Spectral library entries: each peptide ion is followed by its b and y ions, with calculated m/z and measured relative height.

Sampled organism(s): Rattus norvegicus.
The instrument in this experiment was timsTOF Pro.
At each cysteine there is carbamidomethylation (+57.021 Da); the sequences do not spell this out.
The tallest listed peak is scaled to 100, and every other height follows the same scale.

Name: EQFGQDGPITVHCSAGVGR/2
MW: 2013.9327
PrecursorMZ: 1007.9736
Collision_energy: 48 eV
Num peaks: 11
459.267 66 y5
546.299 100 y6
590.257 59 b5
705.284 94 b6
706.330 77 y7
762.305 53 b7
843.389 64 y8
942.457 62 y9
1043.505 40 y10
1156.589 57 y11
1425.690 43 y14

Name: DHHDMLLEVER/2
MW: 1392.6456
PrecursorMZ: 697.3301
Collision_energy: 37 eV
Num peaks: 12
253.093 100 b2
390.152 35 b3
532.273 55 y4
636.219 48 b5
645.357 51 y5
749.304 27 b6
758.441 57 y6
889.481 46 y7
991.430 10 b8
1004.508 61 y8
1090.499 37 b9
1141.567 44 y9

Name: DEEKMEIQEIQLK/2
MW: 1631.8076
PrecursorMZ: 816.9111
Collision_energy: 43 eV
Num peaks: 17
260.197 100 y2
374.119 49 b3
388.255 84 y3
501.340 48 y4
502.214 52 b4
630.382 79 y5
633.255 46 b5
758.441 65 y6
762.297 78 b6
871.525 50 y7
875.382 54 b7
1000.567 34 y8
1003.440 36 b8
1131.608 56 y9
1132.483 26 b9
1245.567 46 b10
1259.703 51 y10

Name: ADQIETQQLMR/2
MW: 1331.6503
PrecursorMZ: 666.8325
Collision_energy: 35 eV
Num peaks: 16
306.159 26 y2
315.130 43 b3
419.243 57 y3
428.214 52 b4
547.302 29 y4
557.257 37 b5
658.304 12 b6
675.361 58 y5
776.408 64 y6
786.363 9 b7
905.451 100 y7
914.421 9 b8
1018.535 42 y8
1027.505 17 b9
1146.594 8 y9
1261.620 2 y10